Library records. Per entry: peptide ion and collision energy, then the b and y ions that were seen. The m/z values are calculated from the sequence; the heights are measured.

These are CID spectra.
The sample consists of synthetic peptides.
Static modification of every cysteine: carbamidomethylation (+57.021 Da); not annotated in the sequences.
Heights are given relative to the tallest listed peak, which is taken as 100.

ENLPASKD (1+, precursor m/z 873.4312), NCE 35
349.172 -> I=7 (y3)
357.177 -> I=2 (b3)
517.262 -> I=100 (y5)
525.267 -> I=6 (b5)
612.299 -> I=15 (b6)
630.346 -> I=21 (y6)
740.394 -> I=8 (b7)
744.389 -> I=13 (y7)

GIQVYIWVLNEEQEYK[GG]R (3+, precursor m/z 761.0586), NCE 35
299.171 -> I=12 (b3)
398.240 -> I=8 (b4)
417.257 -> I=2 (y2)
419.214 -> I=1 (y5^2)
548.257 -> I=2 (y7^2)
561.303 -> I=8 (b5)
580.320 -> I=2 (y3)
605.278 -> I=13 (y8^2)
661.820 -> I=19 (y9^2)
674.387 -> I=11 (b6)
709.363 -> I=2 (y4)
711.355 -> I=14 (y10^2)
804.394 -> I=38 (y11^2)
837.421 -> I=2 (y5)
860.466 -> I=31 (b7)
942.468 -> I=100 (y13^2)
959.535 -> I=3 (b8)
966.464 -> I=2 (y6)
992.002 -> I=35 (y14^2)
1056.031 -> I=26 (y15^2)
1072.619 -> I=4 (b9)
1209.549 -> I=2 (y8)

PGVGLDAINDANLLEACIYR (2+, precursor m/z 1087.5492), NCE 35
311.171 -> I=1 (b4)
338.182 -> I=6 (y2)
424.255 -> I=16 (b5)
451.266 -> I=8 (y3)
539.282 -> I=45 (b6)
610.320 -> I=12 (b7)
611.297 -> I=26 (y4)
611.816 -> I=10 (y10^2)
669.330 -> I=2 (y11^2)
682.334 -> I=61 (y5)
723.404 -> I=23 (b8)
726.351 -> I=2 (y12^2)
782.893 -> I=2 (y13^2)
811.377 -> I=69 (y6)
818.412 -> I=2 (y14^2)
837.446 -> I=11 (b9)
875.925 -> I=2 (y15^2)
924.461 -> I=47 (y7)
932.467 -> I=2 (y16^2)
952.473 -> I=53 (b10)
960.978 -> I=2 (y17^2)
1010.512 -> I=4 (y18^2)
1023.511 -> I=11 (b11)
1037.545 -> I=26 (y8)
1039.023 -> I=18 (y19^2)
1137.553 -> I=10 (b12)
1151.588 -> I=36 (y9)
1222.625 -> I=82 (y10)
1250.638 -> I=12 (b13)
1337.652 -> I=35 (y11)
1363.722 -> I=11 (b14)
1451.695 -> I=100 (y12)
1492.764 -> I=13 (b15)
1563.801 -> I=5 (b16)
1564.779 -> I=36 (y13)
1635.816 -> I=56 (y14)
1750.843 -> I=19 (y15)
1836.916 -> I=3 (b18)
1863.927 -> I=2 (y16)
1920.948 -> I=3 (y17)
1999.979 -> I=3 (b19)

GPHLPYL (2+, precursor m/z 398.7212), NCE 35
132.102 -> I=26 (y1)
251.642 -> I=2 (b5^2)
292.140 -> I=4 (b3)
295.165 -> I=9 (y2)
333.174 -> I=48 (b6^2)
370.211 -> I=2 (y6^2)
392.218 -> I=16 (y3)
405.224 -> I=9 (b4)
502.277 -> I=8 (b5)
505.302 -> I=2 (y4)
665.341 -> I=100 (b6)

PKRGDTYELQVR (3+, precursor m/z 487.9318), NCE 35
175.119 -> I=15 (y1)
201.627 -> I=2 (y3^2)
220.142 -> I=1 (b4^2)
226.155 -> I=6 (b2)
258.169 -> I=11 (y4^2)
274.187 -> I=17 (y2)
277.656 -> I=37 (b5^2)
322.690 -> I=4 (y5^2)
328.180 -> I=12 (b6^2)
382.256 -> I=2 (b3)
402.246 -> I=59 (y3)
404.222 -> I=8 (y6^2)
409.711 -> I=82 (b7^2)
439.278 -> I=8 (b4)
454.745 -> I=6 (y7^2)
474.233 -> I=92 (b8^2)
512.259 -> I=4 (y8^2)
515.330 -> I=100 (y4)
530.775 -> I=46 (b9^2)
554.305 -> I=26 (b5)
594.804 -> I=15 (b10^2)
618.820 -> I=14 (y10^2)
644.373 -> I=88 (y5)
655.352 -> I=11 (b6)
682.868 -> I=18 (y11^2)
807.436 -> I=9 (y6)
818.416 -> I=8 (b7)
908.484 -> I=10 (y7)
947.458 -> I=5 (b8)
1060.542 -> I=1 (b9)

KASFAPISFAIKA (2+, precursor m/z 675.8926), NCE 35
200.139 -> I=2 (b2)
218.150 -> I=10 (y2)
287.171 -> I=2 (b3)
331.234 -> I=4 (y3)
402.271 -> I=4 (y4)
434.240 -> I=6 (b4)
459.276 -> I=2 (y9^2)
475.261 -> I=2 (b9^2)
505.277 -> I=22 (b5)
510.779 -> I=6 (b10^2)
549.340 -> I=3 (y5)
631.369 -> I=4 (b12^2)
636.372 -> I=6 (y6)
715.414 -> I=8 (b7)
749.456 -> I=1 (y7)
802.446 -> I=5 (b8)
846.508 -> I=53 (y8)
917.545 -> I=17 (y9)
949.514 -> I=9 (b9)
1020.551 -> I=34 (b10)
1064.614 -> I=9 (y10)
1133.635 -> I=100 (b11)
1151.646 -> I=26 (y11)
1222.683 -> I=24 (y12)

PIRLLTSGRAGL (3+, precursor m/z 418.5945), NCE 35
132.102 -> I=3 (y1)
184.126 -> I=3 (b3^2)
189.123 -> I=5 (y2)
211.144 -> I=4 (b2)
240.668 -> I=5 (b4^2)
280.661 -> I=13 (y6^2)
297.210 -> I=55 (b5^2)
331.185 -> I=26 (y7^2)
347.734 -> I=44 (b6^2)
367.245 -> I=6 (b3)
391.250 -> I=14 (b7^2)
473.283 -> I=56 (y5)
480.329 -> I=8 (b4)
497.811 -> I=5 (b9^2)
522.320 -> I=69 (y10^2)
560.315 -> I=81 (y6)
561.841 -> I=45 (b11^2)
578.862 -> I=100 (y11^2)
593.413 -> I=34 (b5)
661.363 -> I=47 (y7)
694.461 -> I=8 (b6)
774.447 -> I=1 (y8)

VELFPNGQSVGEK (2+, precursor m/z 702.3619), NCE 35
229.118 -> I=9 (b2)
333.177 -> I=3 (y3)
342.202 -> I=17 (b3)
458.230 -> I=12 (y9^2)
489.271 -> I=19 (b4)
519.277 -> I=3 (y5)
531.764 -> I=9 (y10^2)
588.306 -> I=13 (y11^2)
652.828 -> I=1 (y12^2)
818.400 -> I=2 (y8)
885.446 -> I=1 (b8)
915.453 -> I=100 (y9)
1062.521 -> I=20 (y10)
1071.547 -> I=4 (b10)
1175.605 -> I=6 (y11)
1257.611 -> I=2 (b12)

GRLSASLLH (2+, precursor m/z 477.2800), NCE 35
156.077 -> I=39 (y1)
269.161 -> I=8 (y2)
382.245 -> I=2 (y3)
469.277 -> I=8 (y4)
485.283 -> I=1 (b5)
572.315 -> I=3 (b6)
627.346 -> I=1 (y6)
685.399 -> I=21 (b7)
740.430 -> I=2 (y7)
798.483 -> I=100 (b8)

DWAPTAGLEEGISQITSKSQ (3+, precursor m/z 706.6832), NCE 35
234.108 -> I=3 (y2)
275.645 -> I=2 (y5^2)
302.114 -> I=14 (b2)
362.203 -> I=3 (y3)
373.151 -> I=12 (b3)
439.733 -> I=2 (y8^2)
449.235 -> I=6 (y4)
470.203 -> I=2 (b4)
496.275 -> I=1 (y9^2)
524.785 -> I=2 (y10^2)
550.283 -> I=10 (y5)
571.251 -> I=5 (b5)
589.307 -> I=3 (y11^2)
642.288 -> I=12 (b6)
653.828 -> I=7 (y12^2)
663.367 -> I=13 (y6)
738.881 -> I=5 (y14^2)
774.399 -> I=3 (y15^2)
791.426 -> I=4 (y7)
812.394 -> I=6 (b8)
824.923 -> I=6 (y16^2)
873.449 -> I=100 (y17^2)
878.458 -> I=4 (y8)
908.968 -> I=78 (y18^2)
941.436 -> I=2 (b9)
942.971 -> I=8 (b18^2)
986.487 -> I=96 (b19^2)
1070.479 -> I=2 (b10)
1127.500 -> I=1 (b11)
1240.584 -> I=5 (b12)
1455.675 -> I=1 (b14)
1756.839 -> I=1 (b17)

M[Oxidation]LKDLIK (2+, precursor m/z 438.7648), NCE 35
147.113 -> I=9 (y1)
244.658 -> I=4 (y4^2)
252.628 -> I=2 (b4^2)
260.197 -> I=3 (y2)
261.127 -> I=66 (b2)
309.170 -> I=2 (b5^2)
365.712 -> I=16 (b6^2)
373.281 -> I=7 (y3)
389.222 -> I=8 (b3)
488.308 -> I=14 (y4)
504.249 -> I=10 (b4)
616.403 -> I=63 (y5)
617.333 -> I=29 (b5)
729.487 -> I=100 (y6)
730.417 -> I=51 (b6)

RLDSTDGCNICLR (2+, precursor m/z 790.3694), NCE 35
270.192 -> I=2 (b2)
385.219 -> I=24 (b3)
448.234 -> I=1 (y3)
472.251 -> I=2 (b4)
561.318 -> I=2 (y4)
573.299 -> I=2 (b5)
675.361 -> I=3 (y5)
688.326 -> I=82 (b6)
703.314 -> I=1 (b12^2)
712.319 -> I=1 (y12^2)
745.348 -> I=14 (b7)
892.413 -> I=100 (y7)
905.378 -> I=2 (b8)
1007.440 -> I=3 (y8)
1019.421 -> I=5 (b9)
1108.487 -> I=2 (y9)
1132.505 -> I=5 (b10)
1195.519 -> I=33 (y10)
1292.536 -> I=3 (b11)
1310.546 -> I=3 (y11)
1405.620 -> I=4 (b12)
1423.630 -> I=4 (y12)

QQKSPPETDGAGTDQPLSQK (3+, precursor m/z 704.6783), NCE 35
257.124 -> I=4 (b2)
275.171 -> I=4 (y2)
362.203 -> I=37 (y3)
475.287 -> I=4 (y4)
487.251 -> I=15 (y9^2)
506.241 -> I=7 (b9^2)
522.770 -> I=7 (y10^2)
534.751 -> I=7 (b10^2)
551.280 -> I=15 (y11^2)
570.270 -> I=52 (b11^2)
572.340 -> I=100 (y5)
598.781 -> I=22 (b12^2)
608.794 -> I=11 (y12^2)
649.305 -> I=26 (b13^2)
659.318 -> I=11 (y13^2)
770.847 -> I=56 (b15^2)
772.365 -> I=7 (y15^2)
815.426 -> I=56 (y7)
820.892 -> I=26 (y16^2)
864.408 -> I=7 (y17^2)
875.916 -> I=44 (b17^2)
916.473 -> I=30 (y8)
919.432 -> I=11 (b18^2)
928.455 -> I=15 (y18^2)
973.495 -> I=100 (y9)
983.461 -> I=22 (b19^2)
1011.474 -> I=11 (b9)
1044.532 -> I=7 (y10)
1101.553 -> I=22 (y11)
1139.533 -> I=4 (b11)